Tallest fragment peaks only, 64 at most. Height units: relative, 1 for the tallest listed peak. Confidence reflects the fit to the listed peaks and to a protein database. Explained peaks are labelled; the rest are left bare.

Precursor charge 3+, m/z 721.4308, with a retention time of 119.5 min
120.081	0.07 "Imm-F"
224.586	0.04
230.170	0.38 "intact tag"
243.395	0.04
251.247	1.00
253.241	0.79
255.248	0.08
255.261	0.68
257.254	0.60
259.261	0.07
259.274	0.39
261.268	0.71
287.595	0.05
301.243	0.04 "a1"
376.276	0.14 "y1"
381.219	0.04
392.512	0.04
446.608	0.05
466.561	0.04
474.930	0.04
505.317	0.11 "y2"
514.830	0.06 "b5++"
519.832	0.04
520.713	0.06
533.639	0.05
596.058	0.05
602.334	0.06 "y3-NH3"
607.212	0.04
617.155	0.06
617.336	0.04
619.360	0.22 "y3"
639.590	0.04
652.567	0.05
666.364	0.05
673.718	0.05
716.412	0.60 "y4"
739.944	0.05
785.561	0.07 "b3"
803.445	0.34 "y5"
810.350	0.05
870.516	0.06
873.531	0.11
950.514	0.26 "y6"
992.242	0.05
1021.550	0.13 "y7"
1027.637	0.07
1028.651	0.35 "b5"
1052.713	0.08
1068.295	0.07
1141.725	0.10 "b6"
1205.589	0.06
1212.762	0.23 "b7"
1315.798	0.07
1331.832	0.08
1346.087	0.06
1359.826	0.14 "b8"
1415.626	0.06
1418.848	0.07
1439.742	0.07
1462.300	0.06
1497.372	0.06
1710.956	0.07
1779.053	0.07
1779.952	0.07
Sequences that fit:
1. [+229.1629]-VK[+229.1629]VQDLAFSPNEK[+229.1629] [99%]
Molecular formula: C90[13C]12H167N20[15N]3O27 | Theoretical neutral mass: 2161.2715 Da | Precursor error: -0.4 ppm | Intensity explained: 34% | Cleavages seen: 9 of 12 | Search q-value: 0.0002 | Order not fixed by the main ion series: V1-V3, Q4-D5

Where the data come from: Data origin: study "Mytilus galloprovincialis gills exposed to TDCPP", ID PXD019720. Taxonomy: Mytilus galloprovincialis. The protease here was trypsin. Source instrument: LTQ Orbitrap Elite.